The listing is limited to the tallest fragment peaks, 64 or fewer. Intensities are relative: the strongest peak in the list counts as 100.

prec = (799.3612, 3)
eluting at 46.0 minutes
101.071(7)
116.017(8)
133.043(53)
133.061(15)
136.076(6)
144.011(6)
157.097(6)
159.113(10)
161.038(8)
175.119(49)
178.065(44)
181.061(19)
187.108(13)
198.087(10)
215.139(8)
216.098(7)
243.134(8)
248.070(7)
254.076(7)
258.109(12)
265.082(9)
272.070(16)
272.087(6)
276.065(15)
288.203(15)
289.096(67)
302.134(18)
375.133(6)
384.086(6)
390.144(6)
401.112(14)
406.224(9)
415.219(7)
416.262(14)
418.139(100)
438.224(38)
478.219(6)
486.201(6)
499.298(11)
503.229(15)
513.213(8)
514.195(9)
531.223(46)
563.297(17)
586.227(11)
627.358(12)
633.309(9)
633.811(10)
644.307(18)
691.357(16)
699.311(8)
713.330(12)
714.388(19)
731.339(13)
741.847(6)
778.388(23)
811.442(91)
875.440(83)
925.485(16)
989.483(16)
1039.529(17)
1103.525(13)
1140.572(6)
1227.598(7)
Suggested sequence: C(cam)QEILSVDC(cam)STNNPSQM(ox)QLR, probability 99%
Modified residues: carbamidomethylation on C1, carbamidomethylation on C9 and oxidation on M17 | Monoisotopic mass: 2395.0566 Da | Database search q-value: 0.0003 | Protein match: Clusterin (CLU, Q29482) | Position in protein: 305-324 | Organism: Equus caballus
Identified fragments:
101.07: imm Q
133.04: a1
159.11: int(SV-CO)
175.12: y1
187.11: int(SV)
198.09: int(TN-H2O)
215.14: int(EI-CO)
216.10: int(TN)
243.13: int(EI)
248.07: int(C(cam)S)
258.11: int(QE)
272.07: b2-NH3
276.07: int(DC(cam))
288.20: y2
289.10: b2
302.13: int(SVD)
375.13: int(VDC(cam))
390.14: a3
401.11: b3-NH3
406.22: y7-CH4SO²⁺
415.22: int(LSVD)
416.26: y3
418.14: b3
438.22: y7²⁺
499.30: y4-CH4SO
503.23: a4
513.21: b4-H2O
514.20: b4-NH3
531.22: b4
563.30: y4
627.36: y5-CH4SO
644.31: b5
691.36: y5
713.33: b6-H2O
714.39: y6-CH4SO
731.34: b6
778.39: y6
811.44: y7-CH4SO
875.44: y7
925.49: y8-CH4SO
989.48: y8
1039.53: y9-CH4SO
1103.53: y9
1140.57: y10-CH4SO

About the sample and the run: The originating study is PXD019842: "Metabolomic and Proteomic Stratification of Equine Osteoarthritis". The analysed material came from Equus caballus. Sample details: material: synovial fluid; extract: ProteoMiner depleted. Protease: trypsin. Spectra were acquired on Q Exactive.